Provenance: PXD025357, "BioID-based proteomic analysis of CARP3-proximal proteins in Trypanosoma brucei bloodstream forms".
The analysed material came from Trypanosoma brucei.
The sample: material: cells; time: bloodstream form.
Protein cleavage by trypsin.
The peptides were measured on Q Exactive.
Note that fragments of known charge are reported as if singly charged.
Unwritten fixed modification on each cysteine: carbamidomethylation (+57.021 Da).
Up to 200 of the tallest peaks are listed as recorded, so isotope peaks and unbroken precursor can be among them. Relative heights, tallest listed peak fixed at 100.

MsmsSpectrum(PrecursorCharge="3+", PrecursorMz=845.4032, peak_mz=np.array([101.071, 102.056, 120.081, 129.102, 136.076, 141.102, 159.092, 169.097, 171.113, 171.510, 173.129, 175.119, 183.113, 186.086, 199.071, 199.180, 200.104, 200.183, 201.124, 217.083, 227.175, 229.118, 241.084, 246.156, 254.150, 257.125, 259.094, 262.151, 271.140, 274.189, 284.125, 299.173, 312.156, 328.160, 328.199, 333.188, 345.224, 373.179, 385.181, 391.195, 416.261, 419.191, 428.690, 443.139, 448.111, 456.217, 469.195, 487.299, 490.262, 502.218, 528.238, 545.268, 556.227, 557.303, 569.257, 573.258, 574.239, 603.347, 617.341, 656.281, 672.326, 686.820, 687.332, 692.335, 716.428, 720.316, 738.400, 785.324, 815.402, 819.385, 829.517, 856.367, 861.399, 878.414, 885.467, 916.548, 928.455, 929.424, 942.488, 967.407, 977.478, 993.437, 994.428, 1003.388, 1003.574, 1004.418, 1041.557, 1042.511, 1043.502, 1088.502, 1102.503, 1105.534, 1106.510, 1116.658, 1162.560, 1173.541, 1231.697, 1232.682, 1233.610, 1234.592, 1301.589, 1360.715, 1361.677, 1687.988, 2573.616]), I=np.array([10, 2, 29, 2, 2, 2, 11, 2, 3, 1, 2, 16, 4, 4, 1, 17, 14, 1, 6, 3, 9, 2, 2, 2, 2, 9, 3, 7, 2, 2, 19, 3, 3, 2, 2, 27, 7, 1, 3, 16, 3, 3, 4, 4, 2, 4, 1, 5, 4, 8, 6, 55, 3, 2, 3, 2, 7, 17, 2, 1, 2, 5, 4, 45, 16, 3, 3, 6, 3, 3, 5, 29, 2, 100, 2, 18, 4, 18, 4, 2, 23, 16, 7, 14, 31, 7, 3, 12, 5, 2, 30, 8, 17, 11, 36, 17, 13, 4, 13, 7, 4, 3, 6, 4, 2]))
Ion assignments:
y1 +R	175.119
y2 +A	246.156
y3 +S	333.188
y5 +PD	545.268
y6 +F	692.335
y7 +W	878.414
y8 +V	977.478
y9 +Q	1105.534
y10 +G	1162.560
y11 +A	1233.610
y12 +Q	1361.677
b2 +PA	169.097
b3 +D	284.125
b6 +PTS	569.257
b7 +S	656.281
b8 +E	785.324
b9 +A	856.367
b11 +FV	1102.503
b12 +A	1173.541
b13 +Q	1301.589
y5-NH3	528.238
y7-NH3	861.399
y9-NH3	1088.502
y12-H2O²⁺	672.326
a2	141.102
VA internal	171.113
GQ internal	186.086
SE-H2O internal	199.071
AQ internal	200.104
SE internal	217.083
QAG internal	257.125
AQA internal	271.140
VAQ internal	299.173
AQAG internal	328.160
QAGQ internal	385.181
Imm-Q	101.071
Imm-E	102.056
Imm-F	120.081
Imm-W	159.092
Peptide matches:
1) PADPTSSEAFVAQAGQVWFPDSAR (0.99)
Formula: C113H164N30O37
Precursor error: +0.2 ppm
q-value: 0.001
Protein match: Acetyl-CoA carboxylase, putative (Tb08.10K10.720, Q57YR7)
Residues: 1853-1876